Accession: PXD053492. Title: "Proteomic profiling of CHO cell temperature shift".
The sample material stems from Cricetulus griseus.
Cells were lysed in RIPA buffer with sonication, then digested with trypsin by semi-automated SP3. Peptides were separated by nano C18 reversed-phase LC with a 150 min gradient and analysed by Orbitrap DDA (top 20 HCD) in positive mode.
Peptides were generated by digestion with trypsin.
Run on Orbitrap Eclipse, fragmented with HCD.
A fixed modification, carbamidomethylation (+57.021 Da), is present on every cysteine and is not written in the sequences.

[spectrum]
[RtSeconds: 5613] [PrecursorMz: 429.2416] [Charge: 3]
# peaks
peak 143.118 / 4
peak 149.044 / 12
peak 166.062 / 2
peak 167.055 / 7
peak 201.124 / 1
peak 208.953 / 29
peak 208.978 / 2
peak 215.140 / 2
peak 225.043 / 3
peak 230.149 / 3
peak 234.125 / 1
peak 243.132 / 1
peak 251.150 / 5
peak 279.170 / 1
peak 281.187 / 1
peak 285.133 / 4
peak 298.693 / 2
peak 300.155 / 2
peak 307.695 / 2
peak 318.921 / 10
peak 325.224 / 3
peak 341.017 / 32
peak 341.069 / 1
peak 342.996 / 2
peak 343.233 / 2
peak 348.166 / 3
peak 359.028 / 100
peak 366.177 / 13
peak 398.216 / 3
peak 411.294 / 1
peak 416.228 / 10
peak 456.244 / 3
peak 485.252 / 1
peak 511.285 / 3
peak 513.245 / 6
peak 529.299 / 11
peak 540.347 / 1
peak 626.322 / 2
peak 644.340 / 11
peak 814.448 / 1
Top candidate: TKIEGLDIHFI
Confidence: almost certain
PTMs: none; Chemical formula: C60H96N14O17; Monoisotopic mass: 1284.7078 Da; Share of listed intensity explained: 16%; Neutral mass: 1284.703 Da
Fragment matches:
644.34 y5
529.30 b5
416.23 y3
511.29 b5-18
398.22 y3-18
325.22 b3-18
230.15 b2
343.23 b3
626.32 y5-18
279.17 y2
814.45 y7